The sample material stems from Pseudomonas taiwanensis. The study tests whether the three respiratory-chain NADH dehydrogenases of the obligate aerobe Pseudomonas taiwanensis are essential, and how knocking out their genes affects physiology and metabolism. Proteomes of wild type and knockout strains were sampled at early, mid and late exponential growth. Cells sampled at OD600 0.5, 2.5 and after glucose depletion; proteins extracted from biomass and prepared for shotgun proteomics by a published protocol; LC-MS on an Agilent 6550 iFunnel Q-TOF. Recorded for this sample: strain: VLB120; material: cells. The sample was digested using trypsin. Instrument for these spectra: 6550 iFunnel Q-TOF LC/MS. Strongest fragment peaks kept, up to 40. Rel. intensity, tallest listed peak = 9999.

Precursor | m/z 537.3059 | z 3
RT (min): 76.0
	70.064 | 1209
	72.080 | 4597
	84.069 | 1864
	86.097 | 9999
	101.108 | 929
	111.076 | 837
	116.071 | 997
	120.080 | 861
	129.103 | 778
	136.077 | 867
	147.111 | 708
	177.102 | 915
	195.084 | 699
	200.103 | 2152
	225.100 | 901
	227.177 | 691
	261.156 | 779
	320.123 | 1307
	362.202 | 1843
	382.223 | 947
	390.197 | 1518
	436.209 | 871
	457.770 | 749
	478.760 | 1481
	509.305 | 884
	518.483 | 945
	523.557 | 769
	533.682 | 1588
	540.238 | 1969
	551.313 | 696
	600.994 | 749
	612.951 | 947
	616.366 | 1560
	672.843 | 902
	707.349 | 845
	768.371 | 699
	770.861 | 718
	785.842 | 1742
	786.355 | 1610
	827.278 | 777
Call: AQVPIPVAAFLLNEK
Chance of being right: 0.90
Alternative assignments: none found
Modifications: none
Chemical formula: C76H124N18O20
Precursor mass error: -17.4 ppm
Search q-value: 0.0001
Protein: Ribonuclease E (rne, A0A7L9G986)
Neutral mass: 1608.896 Da
Assigned peaks: 86.097 -> Imm-L/I; 72.080 -> Imm-V; 200.103 -> b2; 616.366 -> y5; 390.197 -> y3; 70.064 -> Imm-P; 382.223 -> y6^2+; 101.108 -> Imm-K; 509.305 -> b5; 120.080 -> Imm-F; 129.103 -> y1-H2O; 147.111 -> y1; 551.313 -> y10^2+; 227.177 -> int LL